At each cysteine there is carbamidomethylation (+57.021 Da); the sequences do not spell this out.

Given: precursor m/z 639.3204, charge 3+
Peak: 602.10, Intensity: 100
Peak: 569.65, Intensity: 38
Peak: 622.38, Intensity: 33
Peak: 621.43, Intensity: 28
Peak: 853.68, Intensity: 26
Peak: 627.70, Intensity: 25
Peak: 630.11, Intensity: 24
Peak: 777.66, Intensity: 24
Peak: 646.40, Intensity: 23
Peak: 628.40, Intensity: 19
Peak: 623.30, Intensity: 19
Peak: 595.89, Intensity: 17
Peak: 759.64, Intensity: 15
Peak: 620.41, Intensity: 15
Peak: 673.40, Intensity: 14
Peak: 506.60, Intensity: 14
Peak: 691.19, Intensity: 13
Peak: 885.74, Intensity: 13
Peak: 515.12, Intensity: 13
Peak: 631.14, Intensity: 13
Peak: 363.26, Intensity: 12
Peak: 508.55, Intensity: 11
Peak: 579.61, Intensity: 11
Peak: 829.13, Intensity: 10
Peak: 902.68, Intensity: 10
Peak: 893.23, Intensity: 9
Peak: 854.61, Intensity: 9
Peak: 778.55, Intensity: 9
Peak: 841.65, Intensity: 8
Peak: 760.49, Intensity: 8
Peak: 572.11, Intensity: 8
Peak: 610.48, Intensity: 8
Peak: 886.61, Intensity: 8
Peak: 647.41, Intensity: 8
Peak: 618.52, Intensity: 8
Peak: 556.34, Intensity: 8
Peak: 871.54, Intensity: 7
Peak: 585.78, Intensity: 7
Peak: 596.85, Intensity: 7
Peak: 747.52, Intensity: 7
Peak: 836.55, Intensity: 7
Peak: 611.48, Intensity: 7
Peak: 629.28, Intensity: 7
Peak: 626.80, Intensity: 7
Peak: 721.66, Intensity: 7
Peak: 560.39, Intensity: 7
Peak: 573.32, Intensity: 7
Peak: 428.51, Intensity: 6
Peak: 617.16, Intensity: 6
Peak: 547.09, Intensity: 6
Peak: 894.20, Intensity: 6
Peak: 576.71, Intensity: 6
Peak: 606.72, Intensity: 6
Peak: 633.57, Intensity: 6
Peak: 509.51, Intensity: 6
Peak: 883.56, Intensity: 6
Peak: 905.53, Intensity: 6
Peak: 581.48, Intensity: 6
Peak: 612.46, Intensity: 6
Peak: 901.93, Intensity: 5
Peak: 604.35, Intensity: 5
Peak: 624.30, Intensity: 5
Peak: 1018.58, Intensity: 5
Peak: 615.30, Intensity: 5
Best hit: LPGMHHPIQMKPADSEK
Confidence in the match: firm
Elemental formula: C83H134N24O24S2
Mass error: -2.6 ppm
Intensity explained: 47%
Backbone bonds with an ion: 11 of 16
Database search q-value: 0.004
Order taken from the database: G3-M4, P7-I8, P12-D14, S15-E16
Explained peaks: 602.10 [y16+++], 569.65 [y15+++], 622.38 [y11++], 853.68 [y15++], 777.66 [b14++], 646.40 [y6], 628.40 [y6-H2O], 759.64 [y13++], 673.40 [b6], 506.60 [b9++], 691.19 [y12++], 885.74 [b16++], 363.26 [y3], 572.11 [b10++], 647.41 [y6 iso1], 629.28 [y6-H2O iso1], 883.56 [b8], 905.53 [y8]

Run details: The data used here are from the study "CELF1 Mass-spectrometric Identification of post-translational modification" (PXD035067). Sample source (organism): Homo sapiens. Proteins were cut into peptides with trypsin. Instrument = Orbitrap Fusion Lumos; fragmentation = CID. Expect fragment mass errors of up to 0.5 m/z.